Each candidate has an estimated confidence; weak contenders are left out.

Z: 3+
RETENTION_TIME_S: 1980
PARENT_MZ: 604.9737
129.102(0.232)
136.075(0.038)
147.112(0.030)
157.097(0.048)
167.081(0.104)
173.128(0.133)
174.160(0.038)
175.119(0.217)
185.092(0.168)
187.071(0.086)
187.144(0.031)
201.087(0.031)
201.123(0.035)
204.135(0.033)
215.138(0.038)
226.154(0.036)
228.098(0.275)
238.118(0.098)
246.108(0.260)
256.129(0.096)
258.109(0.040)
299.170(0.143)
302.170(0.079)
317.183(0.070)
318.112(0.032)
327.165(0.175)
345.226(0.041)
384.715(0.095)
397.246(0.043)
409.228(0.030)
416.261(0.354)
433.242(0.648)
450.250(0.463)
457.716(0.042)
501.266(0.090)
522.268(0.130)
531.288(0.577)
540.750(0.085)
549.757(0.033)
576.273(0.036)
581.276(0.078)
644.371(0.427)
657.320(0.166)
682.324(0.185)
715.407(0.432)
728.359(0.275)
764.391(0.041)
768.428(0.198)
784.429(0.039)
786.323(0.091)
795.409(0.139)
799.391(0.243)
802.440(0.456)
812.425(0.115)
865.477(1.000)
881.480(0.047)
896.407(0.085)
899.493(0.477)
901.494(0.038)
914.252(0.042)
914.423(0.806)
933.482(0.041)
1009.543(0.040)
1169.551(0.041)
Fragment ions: 157.10 is int(PS-CO), 167.08 is int(PS-H2O), 175.12 is y1+, 185.09 is int(PS), 187.07 is int(DA), 226.15 is b2+, 238.12 is int(PGT-H2O), 256.13 is int(PGT), 258.11 is int(DAA), 327.17 is int(PGTA), 345.23 is y3+, 416.26 is y4+, 450.25 is y9++, 457.72 is b10++, 531.29 is y5+, 540.75 is b12-H2O++, 549.76 is b12++, 576.27 is b13-H2O++, 644.37 is y6+, 657.32 is b7+, 715.41 is y7+, 728.36 is b8+, 784.43 is y8-H2O+, 799.39 is b9+, 802.44 is y8+, 881.48 is y9-H2O+, 896.41 is b10-H2O+, 899.49 is y9+, 914.42 is b10+, 1169.55 is b13+
Peptide call: KPGTASDAADPSAIDAAVR - 0.99
Mods: none; Chemical formula: C75H125N23O29; Mass error: -1.1 ppm; Bonds covered: 12 of 18; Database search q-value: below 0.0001; Protein's organism: Paracoccus denitrificans
Probably mixed in: SITIITGDHPR [z=2] - 201.12 is b2+, 302.17 is b3+, 409.23 is y3+, 581.28 is y5+, 682.32 is y6+, 795.41 is y7+, 1009.54 is y9+

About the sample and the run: Sampled organism(s): Paracoccus denitrificans SD1. The sample: material: cells. Digested with trypsin. The peptide ions were fragmented by HCD; the mass spectrometer was Orbitrap Exploris 480.